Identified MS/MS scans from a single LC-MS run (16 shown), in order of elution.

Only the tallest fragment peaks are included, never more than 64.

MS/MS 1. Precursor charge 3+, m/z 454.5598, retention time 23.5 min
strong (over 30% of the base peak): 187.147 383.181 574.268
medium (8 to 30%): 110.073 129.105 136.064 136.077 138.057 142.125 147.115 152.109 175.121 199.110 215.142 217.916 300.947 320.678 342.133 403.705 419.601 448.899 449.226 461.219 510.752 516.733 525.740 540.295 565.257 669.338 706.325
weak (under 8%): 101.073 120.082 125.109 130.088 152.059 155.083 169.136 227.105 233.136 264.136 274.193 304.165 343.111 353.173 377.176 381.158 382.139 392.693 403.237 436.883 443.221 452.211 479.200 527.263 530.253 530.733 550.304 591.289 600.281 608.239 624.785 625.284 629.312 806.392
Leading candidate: LTPEDHEHVER, confident
Mods: none; Backbone bonds with an ion: 10 of 10
Peak identities:
110.073	imm(H)
175.121	y1
187.147	a2
199.110	internal TP
215.142	b2
227.105	internal PE
304.165	y2
342.133	internal PED
382.139	internal EDH
383.181	y9(3+)
403.237	y3
403.705	y6(2+)
452.211	y7-H2O(2+)
461.219	y7(2+)
516.733	y8-H2O(2+)
525.740	y8(2+)
540.295	y4
565.257	y9-H2O(2+)
574.268	y9(2+)
608.239	internal PEDHE
624.785	y10(2+)
625.284	y10(2+) 13C
669.338	y5
806.392	y6

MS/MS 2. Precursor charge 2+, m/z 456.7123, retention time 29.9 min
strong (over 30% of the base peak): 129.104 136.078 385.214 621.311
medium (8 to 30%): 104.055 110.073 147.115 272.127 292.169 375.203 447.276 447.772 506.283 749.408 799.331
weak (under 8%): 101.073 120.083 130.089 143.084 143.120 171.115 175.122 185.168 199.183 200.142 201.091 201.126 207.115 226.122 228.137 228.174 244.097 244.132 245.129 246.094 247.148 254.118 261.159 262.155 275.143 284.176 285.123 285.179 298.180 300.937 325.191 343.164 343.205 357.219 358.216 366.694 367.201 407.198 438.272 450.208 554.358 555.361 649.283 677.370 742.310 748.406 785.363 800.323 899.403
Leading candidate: LGDDLNHE, probable
Mods: none; Backbone bonds with an ion: 3 of 7
Peak identities:
110.073	imm(H)
143.120	a2
171.115	b2
285.123	y2
742.310	y6
799.331	y7

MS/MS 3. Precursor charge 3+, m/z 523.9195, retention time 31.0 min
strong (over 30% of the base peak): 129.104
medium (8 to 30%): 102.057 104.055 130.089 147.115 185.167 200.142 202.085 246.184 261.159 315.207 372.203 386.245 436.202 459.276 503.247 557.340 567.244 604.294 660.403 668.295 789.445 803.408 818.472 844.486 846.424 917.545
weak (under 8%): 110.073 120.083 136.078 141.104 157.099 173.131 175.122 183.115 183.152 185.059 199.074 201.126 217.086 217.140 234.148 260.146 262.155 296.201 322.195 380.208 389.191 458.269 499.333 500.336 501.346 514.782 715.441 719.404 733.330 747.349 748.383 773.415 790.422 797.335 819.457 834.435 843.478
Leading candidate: KIESVSEETMNM(ox)R, probable
Mods: oxidation on M12; Backbone bonds with an ion: 7 of 12; Organism: Carnobacterium divergens
Peak identities:
102.057	imm(E)
104.055	imm(M)
175.122	y1
372.203	y3-CH4SO
436.202	y3
458.269	b4
503.247	y4-CH4SO
557.340	b5
567.244	y4
604.294	y5-CH4SO
668.295	y5
773.415	b7
797.335	y6
Probable co-eluting peptide: MKETVVDVK [z=2] - y1 147.115, y2 246.184, b2 260.146, b3 389.191, y6 660.403, y7 789.445, b7 803.408, y8 917.545

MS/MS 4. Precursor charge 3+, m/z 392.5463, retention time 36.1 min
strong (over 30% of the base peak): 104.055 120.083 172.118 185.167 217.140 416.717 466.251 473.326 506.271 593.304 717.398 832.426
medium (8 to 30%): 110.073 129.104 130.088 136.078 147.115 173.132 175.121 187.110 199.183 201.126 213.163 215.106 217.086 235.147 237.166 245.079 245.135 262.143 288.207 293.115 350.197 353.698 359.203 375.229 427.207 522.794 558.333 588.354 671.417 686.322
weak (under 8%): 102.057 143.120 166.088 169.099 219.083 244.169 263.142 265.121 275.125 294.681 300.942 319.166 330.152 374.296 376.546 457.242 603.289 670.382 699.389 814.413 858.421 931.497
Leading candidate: MLVDEDGKLR, confident
Mods: none; Backbone bonds with an ion: 8 of 9; Organism: Carnobacterium divergens
Peak identities:
102.057	imm(E)
104.055	imm(M)
175.121	y1
185.167	internal LV-CO
187.110	internal VD-CO
213.163	internal LV
215.106	internal VD
217.086	internal DE-CO
217.140	a2
237.166	y4(2+)
245.079	internal DE
245.135	b2
288.207	y2
294.681	y5(2+)
350.197	y6-H2O(2+)
359.203	y6(2+)
416.717	y7(2+)
457.242	y8-H2O(2+)
466.251	y8(2+)
473.326	y4
522.794	y9(2+)
588.354	y5
699.389	y6-H2O
717.398	y6
814.413	y7-H2O
832.426	y7
931.497	y8

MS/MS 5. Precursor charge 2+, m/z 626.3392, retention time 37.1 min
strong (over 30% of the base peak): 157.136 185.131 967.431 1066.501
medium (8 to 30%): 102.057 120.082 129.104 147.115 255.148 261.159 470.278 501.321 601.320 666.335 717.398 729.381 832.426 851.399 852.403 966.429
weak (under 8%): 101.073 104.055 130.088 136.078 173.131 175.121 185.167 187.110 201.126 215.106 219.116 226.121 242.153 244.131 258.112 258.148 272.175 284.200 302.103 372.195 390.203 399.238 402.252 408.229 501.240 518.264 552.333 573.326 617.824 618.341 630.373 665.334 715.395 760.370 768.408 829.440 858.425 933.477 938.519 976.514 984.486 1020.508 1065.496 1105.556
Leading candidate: RLPNAYNFEK, probable
Mods: none; Backbone bonds with an ion: 5 of 9; Organism: Carnobacterium divergens
Peak identities:
102.057	imm(E)
120.082	imm(F)
129.104	y1-H2O
130.088	y1-NH3
136.078	imm(Y)
147.115	y1
258.148	y2-H2O
552.333	b5
617.824	precursor-NH3(2+)
715.395	b6
829.440	b7
976.514	b8
1105.556	b9
Probable co-eluting peptide: RLEAMQESTDSEVQVR [z=3] - y1 175.121, b3 399.238, y3 402.252, b4 470.278, y4 501.321, b5 601.320, y6 717.398, b6 729.381, y7 832.426, b7 858.425, y8 933.477, y9 1020.508

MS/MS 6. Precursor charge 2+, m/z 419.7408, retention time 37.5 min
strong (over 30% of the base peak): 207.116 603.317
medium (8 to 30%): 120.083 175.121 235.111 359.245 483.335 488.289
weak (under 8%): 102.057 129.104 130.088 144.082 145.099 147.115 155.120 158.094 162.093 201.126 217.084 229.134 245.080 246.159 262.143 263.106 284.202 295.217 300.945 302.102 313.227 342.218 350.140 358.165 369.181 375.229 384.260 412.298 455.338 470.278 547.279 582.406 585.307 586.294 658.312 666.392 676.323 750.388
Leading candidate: TATGFTIK, probable
Mods: none; Backbone bonds with an ion: 2 of 7; Organism: Carnobacterium divergens
Peak identities:
120.083	imm(F)
130.088	y1-NH3
145.099	a2
147.115	y1
666.392	y6

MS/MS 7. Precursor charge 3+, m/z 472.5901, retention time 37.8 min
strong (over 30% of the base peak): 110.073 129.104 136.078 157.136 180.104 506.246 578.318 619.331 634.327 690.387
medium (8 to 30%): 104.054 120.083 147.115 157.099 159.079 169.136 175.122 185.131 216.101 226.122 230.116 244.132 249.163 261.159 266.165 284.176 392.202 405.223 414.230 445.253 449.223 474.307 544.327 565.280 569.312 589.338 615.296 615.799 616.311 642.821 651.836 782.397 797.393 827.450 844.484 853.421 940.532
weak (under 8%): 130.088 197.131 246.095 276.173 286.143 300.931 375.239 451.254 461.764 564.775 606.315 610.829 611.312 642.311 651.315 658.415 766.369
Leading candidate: LM(ox)SQLHTDVSLR, confident
Mods: oxidation on M2; Backbone bonds with an ion: 10 of 11
Peak identities:
104.054	imm(M)
110.073	imm(H)
175.122	y1
197.131	b2-CH4SO
375.239	y3
405.223	y7-H2O(2+)
414.230	y7(2+)
451.254	precursor-CH4SO(3+)
461.764	y8-H2O(2+)
474.307	y4
564.775	b10(2+)
569.312	y10-H2O(2+)
578.318	y10(2+)
589.338	y5
651.836	y11(2+)
690.387	y6
827.450	y7
940.532	y8

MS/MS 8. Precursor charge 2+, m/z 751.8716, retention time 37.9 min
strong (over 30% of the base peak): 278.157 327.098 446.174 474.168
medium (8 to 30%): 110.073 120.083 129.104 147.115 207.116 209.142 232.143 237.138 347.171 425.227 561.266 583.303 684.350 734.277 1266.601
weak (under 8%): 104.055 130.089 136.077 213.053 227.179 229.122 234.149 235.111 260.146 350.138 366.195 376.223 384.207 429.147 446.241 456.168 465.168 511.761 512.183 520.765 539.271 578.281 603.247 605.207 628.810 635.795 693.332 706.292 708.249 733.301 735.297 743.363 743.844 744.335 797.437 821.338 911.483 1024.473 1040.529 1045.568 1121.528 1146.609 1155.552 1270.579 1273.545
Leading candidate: HVFGSKLDENEEV, probable
Mods: none; Backbone bonds with an ion: 5 of 12; Organism: Carnobacterium divergens
Peak identities:
110.073	imm(H)
120.083	imm(F)
209.142	a2
229.122	y2-H2O
237.138	b2
366.195	b3-H2O
376.223	b7-H2O(2+)
384.207	b3
628.810	b11(2+)
693.332	b12(2+)
734.277	y6
743.363	precursor-NH3(2+)
1266.601	y11
Probable co-eluting peptide: SFDDENITHVDGR [z=2] - y2 232.143, b2 235.111, y3 347.171, b3 350.138, y4 446.241, b4 465.168, y5 583.303, y6 684.350, y7 797.437, b7 821.338, y8 911.483, y9 1040.529, y10 1155.552, y11 1270.579, b11 1273.545

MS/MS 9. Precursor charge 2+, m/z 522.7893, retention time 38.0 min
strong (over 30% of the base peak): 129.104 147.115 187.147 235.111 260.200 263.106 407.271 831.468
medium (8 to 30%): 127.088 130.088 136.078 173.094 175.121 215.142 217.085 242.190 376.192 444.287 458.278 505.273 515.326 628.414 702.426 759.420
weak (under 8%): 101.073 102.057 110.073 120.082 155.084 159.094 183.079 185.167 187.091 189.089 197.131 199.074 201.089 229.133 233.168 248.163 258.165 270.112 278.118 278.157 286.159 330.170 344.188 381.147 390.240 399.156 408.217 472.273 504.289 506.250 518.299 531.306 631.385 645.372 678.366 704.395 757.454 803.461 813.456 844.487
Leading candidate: EASELAPSLK, confident
Mods: none; Backbone bonds with an ion: 7 of 9
Peak identities:
102.057	a1
129.104	y1-H2O
130.088	y1-NH3
147.115	y1
173.094	a2
183.079	b2-H2O
201.089	b2
242.190	y2-H2O
258.165	y5(2+)
260.200	y2
270.112	b3-H2O
330.170	internal SEL
399.156	b4-H2O
444.287	y4
515.326	y5
628.414	y6
757.454	y7
844.487	y8
Probable co-eluting peptide: TIEALQAATK [z=2] - b2 215.142, y2 248.163, b3 344.188, y4 390.240, y5 518.299, y6 631.385, y7 702.426, y8 831.468

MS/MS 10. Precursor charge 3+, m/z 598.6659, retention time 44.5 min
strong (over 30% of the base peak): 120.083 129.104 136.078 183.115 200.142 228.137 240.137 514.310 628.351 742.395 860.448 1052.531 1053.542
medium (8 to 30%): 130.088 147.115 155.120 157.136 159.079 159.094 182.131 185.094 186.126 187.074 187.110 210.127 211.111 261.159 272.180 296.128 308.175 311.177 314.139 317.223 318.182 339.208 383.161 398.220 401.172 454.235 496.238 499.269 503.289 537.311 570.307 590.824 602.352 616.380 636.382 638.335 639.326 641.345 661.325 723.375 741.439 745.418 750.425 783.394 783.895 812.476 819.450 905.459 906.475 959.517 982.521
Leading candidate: GKTGVFTGAYAINPVNGK, probable
Mods: none; Backbone bonds with an ion: 8 of 17; Organism: Carnobacterium divergens
Peak identities:
120.083	imm(F)
129.104	y1-H2O
130.088	y1-NH3
136.078	imm(Y)
147.115	y1
186.126	b2
187.110	y2-NH3
311.177	internal NPV
318.182	y3
514.310	y5
628.351	y6
741.439	y7
812.476	y8
819.450	b9
982.521	b10
1053.542	b11
Probable co-eluting peptide: QVPSESIFYTAATHNK [z=3] - b2 228.137, y2 261.159, y3 398.220, y4 499.269, y5 570.307, y6 641.345, y7 742.395, y8 905.459, y9 1052.531

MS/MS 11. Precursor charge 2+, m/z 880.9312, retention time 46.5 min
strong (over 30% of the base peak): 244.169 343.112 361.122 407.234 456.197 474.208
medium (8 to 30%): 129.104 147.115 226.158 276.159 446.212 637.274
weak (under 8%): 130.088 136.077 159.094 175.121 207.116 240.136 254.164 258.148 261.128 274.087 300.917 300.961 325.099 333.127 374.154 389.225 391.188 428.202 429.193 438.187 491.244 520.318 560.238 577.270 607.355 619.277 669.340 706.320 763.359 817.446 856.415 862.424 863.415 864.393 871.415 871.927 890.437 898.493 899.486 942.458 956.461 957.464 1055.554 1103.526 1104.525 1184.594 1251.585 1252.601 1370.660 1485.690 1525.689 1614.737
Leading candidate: RPGSQVMDAIEWDEK, probable
Mods: none; Backbone bonds with an ion: 8 of 14; Organism: Carnobacterium divergens
Peak identities:
129.104	y1-H2O
130.088	y1-NH3
147.115	y1
159.094	imm(W)
254.164	b2
258.148	y2-H2O
276.159	y2
374.154	y3-NH3
391.188	y3
560.238	y4-NH3
577.270	y4
706.320	y5
871.415	b8
871.927	precursor-H2O(2+)
890.437	y7
942.458	b9
1055.554	b10
1184.594	b11
1370.660	b12
1485.690	b13
1614.737	b14

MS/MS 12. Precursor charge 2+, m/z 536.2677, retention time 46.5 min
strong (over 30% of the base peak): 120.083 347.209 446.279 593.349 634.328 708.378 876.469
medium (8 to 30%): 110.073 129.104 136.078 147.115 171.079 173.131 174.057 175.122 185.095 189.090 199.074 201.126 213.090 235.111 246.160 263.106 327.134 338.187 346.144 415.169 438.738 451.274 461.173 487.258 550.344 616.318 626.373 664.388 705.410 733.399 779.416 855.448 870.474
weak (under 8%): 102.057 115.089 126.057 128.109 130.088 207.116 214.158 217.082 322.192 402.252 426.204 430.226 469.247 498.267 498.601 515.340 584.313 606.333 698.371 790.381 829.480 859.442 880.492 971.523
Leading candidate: ESFDFVTAR, confident
Mods: none; Backbone bonds with an ion: 7 of 8
Peak identities:
102.057	a1
120.083	imm(F)
175.122	y1
189.090	a2
199.074	b2-H2O
217.082	b2
246.160	y2
346.144	b3-H2O
347.209	y3
446.279	y4
461.173	b4-H2O
593.349	y5
708.378	y6
855.448	y7

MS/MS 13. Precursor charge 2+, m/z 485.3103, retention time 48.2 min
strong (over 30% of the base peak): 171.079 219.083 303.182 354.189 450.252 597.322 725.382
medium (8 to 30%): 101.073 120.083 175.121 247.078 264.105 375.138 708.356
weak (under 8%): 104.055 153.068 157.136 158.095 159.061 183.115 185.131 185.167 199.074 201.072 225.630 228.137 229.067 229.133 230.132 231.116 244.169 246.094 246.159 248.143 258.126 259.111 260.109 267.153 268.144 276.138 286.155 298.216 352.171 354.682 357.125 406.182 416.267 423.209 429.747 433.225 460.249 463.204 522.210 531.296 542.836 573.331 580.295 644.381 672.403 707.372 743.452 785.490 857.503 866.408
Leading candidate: LALVLSEPK, probable
Mods: none; Backbone bonds with an ion: 5 of 8
Peak identities:
157.136	a2
185.131	b2
244.169	y2
298.216	b3
460.249	y4
573.331	y5
672.403	y6
785.490	y7
Probable co-eluting peptide: DMQFFGAR [z=2] - y1 175.121, y2 246.159, b2 247.078, y3 303.182, b3 375.138, y4 450.252, b4 522.210, y5 597.322, y6 725.382

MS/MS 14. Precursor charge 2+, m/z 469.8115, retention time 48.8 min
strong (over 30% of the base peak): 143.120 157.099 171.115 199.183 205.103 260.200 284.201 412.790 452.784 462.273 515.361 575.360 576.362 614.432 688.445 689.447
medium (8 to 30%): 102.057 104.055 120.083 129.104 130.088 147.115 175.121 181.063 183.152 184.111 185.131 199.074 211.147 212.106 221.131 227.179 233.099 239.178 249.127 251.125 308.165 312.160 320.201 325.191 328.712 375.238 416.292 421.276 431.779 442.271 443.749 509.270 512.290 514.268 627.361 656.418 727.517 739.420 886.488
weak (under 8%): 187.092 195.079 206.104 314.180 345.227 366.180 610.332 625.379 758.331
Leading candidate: NPLVVGVLK, confident
Mods: none; Backbone bonds with an ion: 7 of 8; Organism: Carnobacterium divergens
Peak identities:
129.104	y1-H2O
130.088	y1-NH3
147.115	y1
184.111	a2
195.079	b2-NH3
212.106	b2
260.200	y2
308.165	b3-NH3
325.191	b3
412.790	y8(2+)
416.292	y4
515.361	y5
614.432	y6
727.517	y7

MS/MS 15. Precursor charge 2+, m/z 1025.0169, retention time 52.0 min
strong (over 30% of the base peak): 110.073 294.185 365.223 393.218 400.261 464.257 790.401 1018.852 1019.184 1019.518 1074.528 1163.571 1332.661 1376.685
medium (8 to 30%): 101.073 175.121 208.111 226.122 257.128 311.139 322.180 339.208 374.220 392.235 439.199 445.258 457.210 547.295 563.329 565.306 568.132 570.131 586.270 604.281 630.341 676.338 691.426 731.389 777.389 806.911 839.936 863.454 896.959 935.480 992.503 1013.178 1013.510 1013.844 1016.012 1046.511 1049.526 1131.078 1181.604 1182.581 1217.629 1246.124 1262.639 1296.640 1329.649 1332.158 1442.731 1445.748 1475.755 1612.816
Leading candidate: EAQQFIDTYFDKYPGVK, probable
Mods: none; Backbone bonds with an ion: 7 of 16; Organism: Carnobacterium divergens
Peak identities:
101.073	imm(Q)
311.139	b3-H2O
400.261	y4
439.199	b4-H2O
457.210	b4
563.329	y5
586.270	b5-H2O
604.281	b5
691.426	y6
1016.012	precursor-H2O(2+)
1217.629	y10
1332.661	y11
1445.748	y12

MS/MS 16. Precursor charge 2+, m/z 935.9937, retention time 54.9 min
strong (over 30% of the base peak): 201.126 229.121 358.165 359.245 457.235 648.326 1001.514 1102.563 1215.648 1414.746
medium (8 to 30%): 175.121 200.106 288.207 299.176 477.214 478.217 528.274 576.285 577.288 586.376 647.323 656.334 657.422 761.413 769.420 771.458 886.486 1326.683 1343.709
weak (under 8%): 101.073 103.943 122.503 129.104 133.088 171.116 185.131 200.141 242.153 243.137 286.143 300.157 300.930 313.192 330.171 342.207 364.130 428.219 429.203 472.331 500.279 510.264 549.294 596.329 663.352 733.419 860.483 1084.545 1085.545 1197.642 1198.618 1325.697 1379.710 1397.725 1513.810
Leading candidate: DLEVAQLTDDNANIALR, confident
Mods: none; Backbone bonds with an ion: 14 of 16; Organism: Carnobacterium divergens
Peak identities:
101.073	imm(Q)
171.116	internal VA
175.121	y1
185.131	internal IA
200.106	internal AQ
201.126	a2
229.121	b2
242.153	internal QL
243.137	internal LE
288.207	y2
299.176	internal VAQ
300.157	internal EVA
313.192	internal AQL
330.171	a3
342.207	internal LEV
358.165	b3
359.245	y3
428.219	internal EVAQ
457.235	b4
472.331	y4
500.279	a5
510.264	b5-H2O
528.274	b5
586.376	y5
656.334	b6
663.352	y12-H2O(2+)
769.420	b7
771.458	y7
886.486	y8
1001.514	y9
1084.545	y10-H2O
1085.545	y10-NH3
1102.563	y10
1197.642	y11-H2O
1198.618	y11-NH3
1215.648	y11
1325.697	y12-H2O
1326.683	y12-NH3
1343.709	y12
1397.725	y13-NH3
1414.746	y13
1513.810	y14

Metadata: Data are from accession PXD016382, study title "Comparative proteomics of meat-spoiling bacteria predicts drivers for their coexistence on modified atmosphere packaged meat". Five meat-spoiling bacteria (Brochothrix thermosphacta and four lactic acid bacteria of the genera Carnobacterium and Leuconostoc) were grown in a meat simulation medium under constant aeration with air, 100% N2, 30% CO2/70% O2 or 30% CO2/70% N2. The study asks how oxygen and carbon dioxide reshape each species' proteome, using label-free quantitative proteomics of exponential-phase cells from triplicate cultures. Experimental condition: material: bacterial cells; medium: meat simulation medium; time: exponential growth phase. Peptides were produced with trypsin as the protease. Spectra were acquired by HCD fragmentation; the instrument was Q Exactive HF-X.